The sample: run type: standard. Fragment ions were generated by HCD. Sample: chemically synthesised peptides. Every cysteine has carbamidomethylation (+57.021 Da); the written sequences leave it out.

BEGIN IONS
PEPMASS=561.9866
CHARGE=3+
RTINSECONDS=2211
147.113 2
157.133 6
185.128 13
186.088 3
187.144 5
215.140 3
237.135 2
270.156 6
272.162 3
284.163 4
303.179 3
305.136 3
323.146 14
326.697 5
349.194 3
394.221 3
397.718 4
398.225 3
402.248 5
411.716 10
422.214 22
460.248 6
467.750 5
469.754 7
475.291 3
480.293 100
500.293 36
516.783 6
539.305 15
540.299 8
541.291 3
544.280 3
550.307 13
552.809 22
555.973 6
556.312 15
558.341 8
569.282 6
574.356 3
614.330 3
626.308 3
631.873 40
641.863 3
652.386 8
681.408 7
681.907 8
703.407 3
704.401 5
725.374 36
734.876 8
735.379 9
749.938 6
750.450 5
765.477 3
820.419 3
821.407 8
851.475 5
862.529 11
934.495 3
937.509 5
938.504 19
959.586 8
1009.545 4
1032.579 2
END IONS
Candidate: GQHVFGVPPLIHVQR
Match probability: 99%
Mods: none
Theoretical neutral mass: 1682.9369 Da
Precursor mass error: +0.6 ppm
Matched intensity: 69%
Stretches of unproven order: G1-Q2, Q14-R15
Matched peaks:
| m/z | ion |
|---|---|
| 186.088 | b2 |
| 237.135 | int. HV |
| 270.156 | y4++ |
| 303.179 | y2 |
| 305.136 | b3-H2O |
| 323.146 | b3 |
| 326.697 | y5++ |
| 394.221 | a4 |
| 402.248 | y3 |
| 411.716 | b8++ |
| 422.214 | b4 |
| 460.248 | b9++ |
| 480.293 | y8++ |
| 500.293 | y13+++ |
| 516.783 | b10++ |
| 539.305 | y4 |
| 541.291 | a5 |
| 555.973 | p-H2O+++ |
| 556.312 | p-NH3+++ |
| 558.341 | y10++ |
| 569.282 | b5 |
| 626.308 | b6 |
| 631.873 | y11++ |
| 641.863 | b12++ |
| 652.386 | y5 |
| 681.408 | y12++ |
| 681.907 | y12++ M+1 |
| 725.374 | b7 |
| 749.938 | y13++ |
| 765.477 | y6 |
| 862.529 | y7 |
| 959.586 | y8 |
| 1032.579 | b10 |